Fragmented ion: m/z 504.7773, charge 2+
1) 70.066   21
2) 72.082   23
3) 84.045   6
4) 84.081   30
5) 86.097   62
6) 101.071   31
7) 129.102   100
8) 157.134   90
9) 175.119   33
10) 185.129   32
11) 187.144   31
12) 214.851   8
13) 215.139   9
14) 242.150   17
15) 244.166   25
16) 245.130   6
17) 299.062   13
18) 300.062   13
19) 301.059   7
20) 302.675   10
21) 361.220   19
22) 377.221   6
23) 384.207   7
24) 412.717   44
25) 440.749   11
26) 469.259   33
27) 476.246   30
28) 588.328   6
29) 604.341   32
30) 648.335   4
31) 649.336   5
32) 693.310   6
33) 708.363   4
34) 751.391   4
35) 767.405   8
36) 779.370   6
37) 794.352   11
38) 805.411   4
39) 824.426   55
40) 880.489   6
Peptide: ALGYKDVSR (99%)
Modified residues: none | Molecular formula: C44H73N13O14 | Monoisotopic mass: 1007.5400 Da | Error: +0.1 ppm | Matched intensity: 61% | Cleavages seen: 7 of 8
Annotated peaks:
- 175.119: y(1)
- 361.220: y(3)
- 476.246: y(4)
- 604.341: y(5)
- 302.675: y(5) 2+
- 767.405: y(6)
- 384.207: y(6) 2+
- 824.426: y(7)
- 412.717: y(7) 2+
- 469.259: y(8) 2+
- 185.129: b(2)
- 242.150: b(3)
- 648.335: b(6)
- 157.134: a(2)
- 72.082: imm V
- 84.081: imm K-NH3
- 86.097: imm L/I

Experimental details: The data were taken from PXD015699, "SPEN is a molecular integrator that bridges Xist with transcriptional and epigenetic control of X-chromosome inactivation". The sample material stems from Mus musculus. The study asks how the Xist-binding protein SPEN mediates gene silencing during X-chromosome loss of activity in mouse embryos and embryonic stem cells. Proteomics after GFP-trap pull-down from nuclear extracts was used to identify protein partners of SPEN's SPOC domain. Experimental condition: material: nuclear extract; extract: GFP-trap immunoprecipitate. The digestion used trypsin. The measurements used Q Exactive HF-X as the mass spectrometer and HCD for fragmentation.